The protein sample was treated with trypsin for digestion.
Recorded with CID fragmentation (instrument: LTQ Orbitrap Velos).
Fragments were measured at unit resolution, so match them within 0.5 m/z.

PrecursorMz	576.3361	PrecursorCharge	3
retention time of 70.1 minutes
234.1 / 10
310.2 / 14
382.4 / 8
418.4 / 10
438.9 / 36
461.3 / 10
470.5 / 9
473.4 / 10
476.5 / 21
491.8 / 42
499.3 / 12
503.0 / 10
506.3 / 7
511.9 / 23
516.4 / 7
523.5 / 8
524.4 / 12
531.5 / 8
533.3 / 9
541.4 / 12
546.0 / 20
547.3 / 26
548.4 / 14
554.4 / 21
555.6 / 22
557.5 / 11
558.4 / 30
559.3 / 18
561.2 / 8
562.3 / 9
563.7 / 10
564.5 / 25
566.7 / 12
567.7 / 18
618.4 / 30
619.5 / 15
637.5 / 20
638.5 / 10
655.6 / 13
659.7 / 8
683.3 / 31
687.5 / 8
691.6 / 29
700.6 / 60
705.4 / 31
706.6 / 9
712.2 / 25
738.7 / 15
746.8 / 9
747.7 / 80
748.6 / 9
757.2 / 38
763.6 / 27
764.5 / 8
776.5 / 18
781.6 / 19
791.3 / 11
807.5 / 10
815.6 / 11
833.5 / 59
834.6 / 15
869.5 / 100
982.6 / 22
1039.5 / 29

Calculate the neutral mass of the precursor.
Subtract 1.00728 from the m/z and multiply the result by 3: 1725.986 Da.

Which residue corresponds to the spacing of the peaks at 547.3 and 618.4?
Subtraction gives 71.1, which matches the residue mass of alanine (A) (71.0).

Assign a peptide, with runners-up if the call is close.
* ITIPVIGSLGASAELASK: 0.99

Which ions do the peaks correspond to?
234.1 [y2], 418.4 [y4], 438.9 [b9-H2O^2], 476.5 [b10^2], 503.0 [b11-H2O^2], 506.3 [b5-H2O], 511.9 [b11^2], 524.4 [b5], 546.0 [y12^2], 547.3 [y5], 555.6 [b12^2], 618.4 [y6], 619.5 [y6 M+1], 637.5 [b6], 638.5 [b6 M+1], 655.6 [b14^2], 687.5 [y7-H2O], 700.6 [y15^2], 705.4 [y7], 712.2 [b15^2], 738.7 [b16-H2O^2], 747.7 [b16^2], 757.2 [y16^2], 776.5 [y8], 781.6 [b8], 791.3 [b17^2], 807.5 [y17^2], 833.5 [y9], 834.6 [y9 M+1]

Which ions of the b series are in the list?
b5, b6, b8, b10, b11, b12, b14, b15, b16 and b17.

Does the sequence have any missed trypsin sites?
Missed cleavages: none.

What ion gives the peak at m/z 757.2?
The annotation at m/z 757.2 is y16^2, which stands for the last 16 residues (IPVIGSLGASAELASK), charge 2+.

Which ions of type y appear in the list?
y2, y4, y5, y6, y7, y8, y9, y12, y15, y16 and y17.